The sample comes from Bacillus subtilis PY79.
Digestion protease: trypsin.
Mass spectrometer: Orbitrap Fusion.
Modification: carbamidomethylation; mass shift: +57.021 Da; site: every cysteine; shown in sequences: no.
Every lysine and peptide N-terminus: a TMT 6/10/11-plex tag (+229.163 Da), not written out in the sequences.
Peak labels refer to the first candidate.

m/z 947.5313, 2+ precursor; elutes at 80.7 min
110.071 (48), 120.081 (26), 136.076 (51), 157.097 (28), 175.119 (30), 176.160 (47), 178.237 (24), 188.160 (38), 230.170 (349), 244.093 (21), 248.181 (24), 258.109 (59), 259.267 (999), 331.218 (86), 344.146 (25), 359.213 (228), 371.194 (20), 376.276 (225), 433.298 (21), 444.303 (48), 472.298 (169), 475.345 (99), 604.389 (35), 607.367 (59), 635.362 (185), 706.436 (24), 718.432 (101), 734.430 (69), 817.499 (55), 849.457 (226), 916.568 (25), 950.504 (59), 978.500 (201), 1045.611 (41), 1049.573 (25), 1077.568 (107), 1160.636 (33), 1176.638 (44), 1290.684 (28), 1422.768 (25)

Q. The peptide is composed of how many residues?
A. Residue count: 12.

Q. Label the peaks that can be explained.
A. y1 +K 376.276 | y2 +V 475.345 | y3 +E 604.389 | y4 +N 718.432 | y5 +V 817.499 | y6 +V 916.568 | y7 +E 1045.611 | y8 +D 1160.636 | y10 +YV 1422.768 | b1 +E 359.213 | b2 +L 472.298 | b3 +Y 635.362 | b4 +V 734.430 | b5 +D 849.457 | b6 +E 978.500 | b7 +V 1077.568 | b8 +V 1176.638 | b9 +N 1290.684 | a1 331.218 | a2 444.303 | a3 607.367 | a4 706.436 | a6 950.504 | a7 1049.573 | NE internal 244.093 | VDE internal 344.146 | Y immonium 136.076 | cleaved tag 230.170

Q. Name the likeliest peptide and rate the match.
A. ELYVDEVVNEVK
Match probability: 99%

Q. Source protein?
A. GTP pyrophosphokinase (relA, O54408), residues 215 to 226.

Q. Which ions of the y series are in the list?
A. y1, y2, y3, y4, y5, y6, y7, y8 and y10.